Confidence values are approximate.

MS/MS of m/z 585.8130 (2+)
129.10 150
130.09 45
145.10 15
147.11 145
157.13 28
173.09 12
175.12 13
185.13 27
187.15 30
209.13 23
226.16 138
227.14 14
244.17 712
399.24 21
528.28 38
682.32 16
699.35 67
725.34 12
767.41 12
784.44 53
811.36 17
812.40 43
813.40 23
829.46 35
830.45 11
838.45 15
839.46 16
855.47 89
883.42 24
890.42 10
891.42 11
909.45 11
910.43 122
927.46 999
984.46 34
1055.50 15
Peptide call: RLEEGNLDPK
Posterior probability: 99%
Modified residues: none
Calculated monoisotopic mass: 1169.6041 Da
Bond coverage: 5 of 9
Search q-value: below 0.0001
Order not shown by the fragments: R1-E3, G5-N6, L7-D8
Labelled peaks: 129.10 (y1-H2O), 130.09 (y1-NH3), 147.11 (y1), 226.16 (y2-H2O), 227.14 (y2-NH3), 244.17 (y2), 399.24 (b3), 528.28 (b4), 682.32 (b6-NH3), 699.35 (b6), 883.42 (y8-H2O), 909.45 (b8-H2O), 910.43 (b8-NH3), 927.46 (b8)

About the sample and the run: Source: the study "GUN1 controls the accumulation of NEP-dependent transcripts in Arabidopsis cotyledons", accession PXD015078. The biological material was derived from Arabidopsis thaliana. Conditions of this sample: strain: Col-0; genotype: wild type; material: seedlings (cotyledons); treatment: lincomycin; time: 6 days after sowing; extract: soluble protein fraction. Cleavage enzyme: trypsin. Run on Q Exactive.